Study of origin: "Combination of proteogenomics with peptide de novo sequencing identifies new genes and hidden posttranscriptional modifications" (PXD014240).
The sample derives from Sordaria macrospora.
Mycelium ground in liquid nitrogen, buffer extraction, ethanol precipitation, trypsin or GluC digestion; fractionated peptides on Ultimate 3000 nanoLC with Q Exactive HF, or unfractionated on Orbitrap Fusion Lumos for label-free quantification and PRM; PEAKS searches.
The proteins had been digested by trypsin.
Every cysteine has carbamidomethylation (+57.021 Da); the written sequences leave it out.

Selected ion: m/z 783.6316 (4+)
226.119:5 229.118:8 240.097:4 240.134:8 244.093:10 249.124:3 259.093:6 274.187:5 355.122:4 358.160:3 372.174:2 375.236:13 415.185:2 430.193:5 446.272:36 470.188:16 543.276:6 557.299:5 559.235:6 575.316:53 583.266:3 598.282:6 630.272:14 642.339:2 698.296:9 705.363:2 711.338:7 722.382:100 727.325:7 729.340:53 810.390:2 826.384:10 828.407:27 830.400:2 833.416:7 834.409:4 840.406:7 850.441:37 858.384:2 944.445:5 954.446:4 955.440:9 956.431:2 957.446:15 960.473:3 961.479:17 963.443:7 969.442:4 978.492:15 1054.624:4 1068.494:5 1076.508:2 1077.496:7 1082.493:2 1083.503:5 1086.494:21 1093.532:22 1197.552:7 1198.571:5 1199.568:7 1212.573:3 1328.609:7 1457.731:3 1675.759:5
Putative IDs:
1. GEKDEAVVEEIEKPQEDIDQQFEATVR | 99%
Mods: none | Formula: C133H211N35O52 | Error: +1.0 ppm | Matched intensity: 83% | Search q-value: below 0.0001 | Protein: Chitin synthase (SMACR_03109, A0A8S8ZZ70) | Protein positions: 792-818
Labelled peaks: PQ internal 226.12, VE internal 229.12, DQ internal 244.09, EE internal 259.09, y2 274.19, VEE internal 358.16, EEI internal 372.17, y3 375.24, DEAV internal 415.19, b4 430.19, y4 446.27, PQED internal 470.19, y5-H2O 557.30, b5 559.24, y5 575.32, b6 630.27, PQEDID internal 698.30, y6-NH3 705.36, b7-H2O 711.34, y6 722.38, b7 729.34, b8-H2O 810.39, b8 828.41, y7-NH3 833.42, y7 850.44, b17-H2O(2+) 954.45, b9 957.45, y8-H2O 960.47, y8-NH3 961.48, b17(2+) 963.44, y8 978.49, b10-H2O 1068.49, y9-NH3 1076.51, b19(2+) 1077.50, b10 1086.49, y9 1093.53, b11 1199.57, b12 1328.61, y14 1675.76